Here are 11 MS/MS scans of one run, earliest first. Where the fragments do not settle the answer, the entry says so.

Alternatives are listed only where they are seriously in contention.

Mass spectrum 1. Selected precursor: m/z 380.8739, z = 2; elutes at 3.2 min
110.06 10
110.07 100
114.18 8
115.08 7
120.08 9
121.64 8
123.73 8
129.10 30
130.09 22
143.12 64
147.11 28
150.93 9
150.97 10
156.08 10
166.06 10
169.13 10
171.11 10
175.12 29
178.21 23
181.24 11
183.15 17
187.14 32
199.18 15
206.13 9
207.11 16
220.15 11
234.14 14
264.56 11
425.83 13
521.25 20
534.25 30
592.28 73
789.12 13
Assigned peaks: -
Possible identities: no confident match

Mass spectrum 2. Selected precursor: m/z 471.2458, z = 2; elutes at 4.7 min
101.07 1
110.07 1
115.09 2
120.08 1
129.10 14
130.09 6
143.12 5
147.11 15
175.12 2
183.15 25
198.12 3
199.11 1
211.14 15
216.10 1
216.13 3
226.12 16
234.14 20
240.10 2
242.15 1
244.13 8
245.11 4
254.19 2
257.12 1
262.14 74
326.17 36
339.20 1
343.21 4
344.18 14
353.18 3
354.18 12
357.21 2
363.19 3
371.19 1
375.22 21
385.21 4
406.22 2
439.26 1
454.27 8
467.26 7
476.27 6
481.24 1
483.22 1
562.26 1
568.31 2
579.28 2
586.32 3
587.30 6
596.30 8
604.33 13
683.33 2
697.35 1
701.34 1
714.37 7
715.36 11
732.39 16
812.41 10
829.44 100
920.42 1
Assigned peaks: -
Possible identities: none found

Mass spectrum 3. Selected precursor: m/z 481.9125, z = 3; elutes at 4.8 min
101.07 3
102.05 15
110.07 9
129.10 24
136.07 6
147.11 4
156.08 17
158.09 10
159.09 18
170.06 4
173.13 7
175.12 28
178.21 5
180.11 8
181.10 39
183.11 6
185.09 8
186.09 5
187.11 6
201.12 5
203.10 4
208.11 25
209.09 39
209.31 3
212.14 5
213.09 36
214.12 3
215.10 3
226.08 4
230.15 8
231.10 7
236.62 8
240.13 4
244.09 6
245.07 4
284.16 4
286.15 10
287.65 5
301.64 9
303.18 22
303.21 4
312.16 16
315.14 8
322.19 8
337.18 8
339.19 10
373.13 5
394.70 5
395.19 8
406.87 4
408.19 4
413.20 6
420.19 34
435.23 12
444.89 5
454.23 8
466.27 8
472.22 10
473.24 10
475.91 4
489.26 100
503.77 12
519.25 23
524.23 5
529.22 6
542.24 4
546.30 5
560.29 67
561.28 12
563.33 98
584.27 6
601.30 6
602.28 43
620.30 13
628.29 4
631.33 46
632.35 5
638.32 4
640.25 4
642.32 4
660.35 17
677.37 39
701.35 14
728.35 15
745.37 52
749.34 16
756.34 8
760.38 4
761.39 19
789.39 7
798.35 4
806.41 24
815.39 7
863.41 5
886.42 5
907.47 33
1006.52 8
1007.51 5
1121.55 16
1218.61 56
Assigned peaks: {"101.07": "a1", "102.05": "immonium E", "129.10": "y1-H2O", "136.07": "immonium Y", "147.11": "y1", "208.11": "b2-H2O", "209.09": "b2-NH3", "303.21": "y2", "312.16": "int. PDV", "339.19": "y5++", "394.70": "y6-H2O++", "395.19": "y6-NH3++", "406.87": "y10+++", "413.20": "int. PDVT", "420.19": "b4-H2O", "466.27": "y3", "475.91": "parent-H2O+++", "503.77": "y8++", "519.25": "b5-H2O", "542.24": "int. PDVTE", "546.30": "y4-NH3", "561.28": "y9++", "563.33": "y4", "601.30": "y10-NH3++", "620.30": "b6-H2O", "638.32": "b6", "660.35": "y5-NH3", "677.37": "y5", "749.34": "b7-H2O", "789.39": "y6-NH3", "806.41": "y6", "907.47": "y7", "1006.52": "y8", "1121.55": "y9", "1218.61": "y10"}
Possible identities:
  QPPDVTENPYRK (firm)
Formula: C63H98N18O21

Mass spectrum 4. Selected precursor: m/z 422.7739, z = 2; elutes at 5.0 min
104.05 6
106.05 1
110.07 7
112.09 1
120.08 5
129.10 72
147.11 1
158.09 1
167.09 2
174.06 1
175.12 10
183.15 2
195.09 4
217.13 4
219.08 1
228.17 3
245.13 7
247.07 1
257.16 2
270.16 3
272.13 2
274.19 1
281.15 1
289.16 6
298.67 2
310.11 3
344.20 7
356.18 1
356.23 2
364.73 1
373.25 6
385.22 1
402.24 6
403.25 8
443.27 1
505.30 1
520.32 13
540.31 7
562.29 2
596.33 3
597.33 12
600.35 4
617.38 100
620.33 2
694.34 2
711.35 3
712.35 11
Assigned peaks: {"112.09": "immonium R-NH3", "120.08": "immonium F", "158.09": "y1-NH3", "175.12": "y1", "217.13": "int. PF-CO", "228.17": "b2", "245.13": "int. PF", "257.16": "y2-NH3", "274.19": "y2", "344.20": "int. PFV", "356.23": "y3-NH3", "364.73": "y6-NH3++", "373.25": "y3", "443.27": "int. PFVV", "520.32": "y4", "600.35": "y5-NH3", "617.38": "y5"}
Possible identities:
  VKPFVVR (good)
Formula: C41H69N11O8

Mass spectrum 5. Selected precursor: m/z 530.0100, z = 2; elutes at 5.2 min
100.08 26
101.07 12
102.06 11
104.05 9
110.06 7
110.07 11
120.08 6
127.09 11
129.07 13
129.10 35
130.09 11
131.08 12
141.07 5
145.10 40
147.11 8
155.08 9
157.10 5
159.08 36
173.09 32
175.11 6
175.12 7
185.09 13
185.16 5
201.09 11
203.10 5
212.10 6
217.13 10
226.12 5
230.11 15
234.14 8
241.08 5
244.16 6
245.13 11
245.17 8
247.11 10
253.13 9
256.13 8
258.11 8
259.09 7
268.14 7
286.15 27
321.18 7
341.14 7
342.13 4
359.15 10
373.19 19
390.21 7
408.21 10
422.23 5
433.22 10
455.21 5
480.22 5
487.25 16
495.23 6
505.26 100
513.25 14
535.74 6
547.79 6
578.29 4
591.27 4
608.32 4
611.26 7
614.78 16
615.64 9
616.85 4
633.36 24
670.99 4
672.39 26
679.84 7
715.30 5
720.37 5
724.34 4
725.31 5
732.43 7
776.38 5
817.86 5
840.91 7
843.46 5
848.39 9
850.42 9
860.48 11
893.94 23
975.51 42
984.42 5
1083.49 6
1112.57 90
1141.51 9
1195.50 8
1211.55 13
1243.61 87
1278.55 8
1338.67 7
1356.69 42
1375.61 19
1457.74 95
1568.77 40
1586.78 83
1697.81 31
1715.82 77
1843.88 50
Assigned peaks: -
Possible identities: no confident match

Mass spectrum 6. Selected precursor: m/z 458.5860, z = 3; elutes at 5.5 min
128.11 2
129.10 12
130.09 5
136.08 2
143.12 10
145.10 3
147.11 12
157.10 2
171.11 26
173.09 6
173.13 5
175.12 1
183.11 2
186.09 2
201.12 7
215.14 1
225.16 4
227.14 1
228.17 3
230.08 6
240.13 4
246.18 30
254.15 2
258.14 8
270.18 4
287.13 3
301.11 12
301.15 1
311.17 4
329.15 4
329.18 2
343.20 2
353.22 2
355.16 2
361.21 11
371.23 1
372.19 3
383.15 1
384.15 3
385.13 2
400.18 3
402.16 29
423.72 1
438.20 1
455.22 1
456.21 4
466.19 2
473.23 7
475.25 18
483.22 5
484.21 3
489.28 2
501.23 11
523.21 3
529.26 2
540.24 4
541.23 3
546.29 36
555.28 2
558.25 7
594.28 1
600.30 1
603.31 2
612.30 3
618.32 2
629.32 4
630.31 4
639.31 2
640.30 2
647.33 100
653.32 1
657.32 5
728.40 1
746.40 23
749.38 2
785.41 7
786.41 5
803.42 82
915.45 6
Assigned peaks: -
Possible identities: unassigned

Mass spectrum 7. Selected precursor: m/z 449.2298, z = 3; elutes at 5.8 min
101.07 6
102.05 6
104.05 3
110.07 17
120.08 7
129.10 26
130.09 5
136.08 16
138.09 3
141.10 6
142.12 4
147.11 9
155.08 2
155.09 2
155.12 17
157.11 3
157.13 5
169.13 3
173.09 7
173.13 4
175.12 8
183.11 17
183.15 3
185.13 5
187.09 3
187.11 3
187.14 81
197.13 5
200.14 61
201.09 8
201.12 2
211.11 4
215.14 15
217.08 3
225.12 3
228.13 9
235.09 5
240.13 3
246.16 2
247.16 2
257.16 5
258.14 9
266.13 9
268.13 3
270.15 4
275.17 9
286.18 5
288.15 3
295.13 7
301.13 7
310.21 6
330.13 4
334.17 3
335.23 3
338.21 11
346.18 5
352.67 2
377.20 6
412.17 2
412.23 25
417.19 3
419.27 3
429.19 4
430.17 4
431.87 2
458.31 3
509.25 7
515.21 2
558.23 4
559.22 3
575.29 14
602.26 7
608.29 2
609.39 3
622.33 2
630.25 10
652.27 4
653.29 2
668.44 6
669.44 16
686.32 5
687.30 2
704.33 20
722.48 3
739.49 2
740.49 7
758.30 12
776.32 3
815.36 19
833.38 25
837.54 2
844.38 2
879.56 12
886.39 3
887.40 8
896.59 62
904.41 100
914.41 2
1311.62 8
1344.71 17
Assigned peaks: -
Possible identities: not identified

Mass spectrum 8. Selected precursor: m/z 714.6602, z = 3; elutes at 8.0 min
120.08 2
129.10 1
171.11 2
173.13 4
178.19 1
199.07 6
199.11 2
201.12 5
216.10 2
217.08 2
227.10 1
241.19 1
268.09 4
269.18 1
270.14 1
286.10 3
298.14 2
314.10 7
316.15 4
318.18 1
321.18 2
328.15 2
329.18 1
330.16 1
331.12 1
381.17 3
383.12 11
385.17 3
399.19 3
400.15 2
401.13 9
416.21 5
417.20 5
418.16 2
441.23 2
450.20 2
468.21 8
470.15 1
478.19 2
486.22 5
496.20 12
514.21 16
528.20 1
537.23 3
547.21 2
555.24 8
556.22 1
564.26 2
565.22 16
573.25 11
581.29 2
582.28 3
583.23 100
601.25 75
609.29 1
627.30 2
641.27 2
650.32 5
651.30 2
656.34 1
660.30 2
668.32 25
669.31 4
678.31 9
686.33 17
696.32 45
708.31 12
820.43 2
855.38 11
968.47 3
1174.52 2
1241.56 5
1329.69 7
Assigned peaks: {"120.08": "immonium F", "129.10": "y1-H2O", "171.11": "a2", "199.11": "b2", "321.18": "y3", "328.15": "b3", "441.23": "b4", "564.26": "y5", "708.31": "y7", "855.38": "y8", "968.47": "y9"}
Possible identities:
  TPELKEDSC(cam)NLFSGNESSK (good)
Formula: C88H140N24O36S

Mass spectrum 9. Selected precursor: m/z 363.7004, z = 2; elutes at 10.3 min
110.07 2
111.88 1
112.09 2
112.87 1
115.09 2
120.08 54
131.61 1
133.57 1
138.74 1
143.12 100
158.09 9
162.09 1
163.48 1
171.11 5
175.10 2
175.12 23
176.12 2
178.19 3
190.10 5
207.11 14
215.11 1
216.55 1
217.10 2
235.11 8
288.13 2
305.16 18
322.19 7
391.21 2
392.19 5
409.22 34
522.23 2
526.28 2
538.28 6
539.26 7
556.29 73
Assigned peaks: -
Possible identities: unassigned

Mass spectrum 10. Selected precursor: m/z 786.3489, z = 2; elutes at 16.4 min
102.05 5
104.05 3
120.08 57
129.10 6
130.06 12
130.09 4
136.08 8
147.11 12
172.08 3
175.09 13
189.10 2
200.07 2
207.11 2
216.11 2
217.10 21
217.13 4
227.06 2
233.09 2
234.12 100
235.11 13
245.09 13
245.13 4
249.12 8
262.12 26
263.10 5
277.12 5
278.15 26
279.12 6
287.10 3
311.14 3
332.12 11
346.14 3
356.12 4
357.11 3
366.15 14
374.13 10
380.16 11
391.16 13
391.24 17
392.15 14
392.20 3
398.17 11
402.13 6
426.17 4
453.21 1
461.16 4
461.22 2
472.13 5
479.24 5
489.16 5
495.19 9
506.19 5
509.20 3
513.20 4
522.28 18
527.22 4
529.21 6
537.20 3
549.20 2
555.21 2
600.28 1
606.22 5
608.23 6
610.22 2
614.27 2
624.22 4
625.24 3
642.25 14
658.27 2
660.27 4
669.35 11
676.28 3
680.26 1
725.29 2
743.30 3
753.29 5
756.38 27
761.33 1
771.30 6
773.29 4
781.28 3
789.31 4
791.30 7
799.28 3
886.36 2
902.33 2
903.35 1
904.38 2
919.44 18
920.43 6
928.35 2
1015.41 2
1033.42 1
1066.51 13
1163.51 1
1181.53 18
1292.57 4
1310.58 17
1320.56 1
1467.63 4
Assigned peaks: {"102.05": "immonium E", "104.05": "immonium M", "120.08": "immonium F", "129.10": "y1-H2O", "130.09": "y1-NH3", "136.08": "immonium Y", "147.11": "y1", "207.11": "int. SF-CO", "217.10": "int. SF-H2O", "234.12": "a2", "235.11": "int. SF", "245.09": "b2-NH3", "245.13": "int. MI", "249.12": "int. FE-CO", "262.12": "b2", "277.12": "int. FE", "278.15": "y2", "279.12": "int. FM", "311.14": "int. FY", "366.15": "int. SFM", "374.13": "b3-NH3", "380.16": "int. FYS-H2O", "391.16": "b3", "391.24": "y3", "392.15": "int. FED", "392.20": "int. FMI", "398.17": "int. FYS", "426.17": "int. DFY", "489.16": "b4-NH3", "506.19": "b4", "513.20": "int. DFYS", "522.28": "y4", "529.21": "int. YSFM", "555.21": "int. EDFY", "669.35": "y5", "756.38": "y6", "903.35": "b7", "919.44": "y7", "1066.51": "y8", "1181.53": "y9", "1292.57": "y10-H2O", "1310.58": "y10"}
Possible identities:
  NFEDFYSFMIMK (firm)
Formula: C74H102N14O20S2

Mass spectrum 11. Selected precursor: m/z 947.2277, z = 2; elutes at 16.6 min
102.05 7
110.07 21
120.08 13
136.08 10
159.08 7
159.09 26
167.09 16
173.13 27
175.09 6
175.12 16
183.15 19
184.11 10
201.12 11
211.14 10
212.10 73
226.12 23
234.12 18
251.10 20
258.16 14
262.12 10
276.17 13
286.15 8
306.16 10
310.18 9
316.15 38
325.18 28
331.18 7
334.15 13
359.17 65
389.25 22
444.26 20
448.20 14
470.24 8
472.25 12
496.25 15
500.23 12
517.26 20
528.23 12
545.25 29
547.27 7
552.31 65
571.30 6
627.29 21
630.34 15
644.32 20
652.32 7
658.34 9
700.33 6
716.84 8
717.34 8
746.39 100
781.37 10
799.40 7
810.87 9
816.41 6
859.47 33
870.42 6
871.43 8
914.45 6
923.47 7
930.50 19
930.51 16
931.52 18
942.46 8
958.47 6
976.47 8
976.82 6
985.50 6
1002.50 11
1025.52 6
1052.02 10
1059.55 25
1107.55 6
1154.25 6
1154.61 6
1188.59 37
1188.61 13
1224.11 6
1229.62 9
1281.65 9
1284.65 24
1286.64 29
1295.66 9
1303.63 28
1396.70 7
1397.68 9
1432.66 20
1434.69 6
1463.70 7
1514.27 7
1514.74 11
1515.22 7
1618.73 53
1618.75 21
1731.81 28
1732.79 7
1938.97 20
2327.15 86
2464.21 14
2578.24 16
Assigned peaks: -
Possible identities: unidentified

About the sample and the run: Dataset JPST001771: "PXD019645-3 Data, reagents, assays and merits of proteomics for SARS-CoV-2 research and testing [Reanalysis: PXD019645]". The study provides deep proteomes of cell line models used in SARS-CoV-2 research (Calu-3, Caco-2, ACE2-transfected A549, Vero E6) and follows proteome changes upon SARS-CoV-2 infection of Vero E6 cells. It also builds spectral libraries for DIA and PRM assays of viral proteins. Conditions of this sample: material: cells. The proteins had been digested by trypsin. Recorded on Orbitrap Fusion Lumos.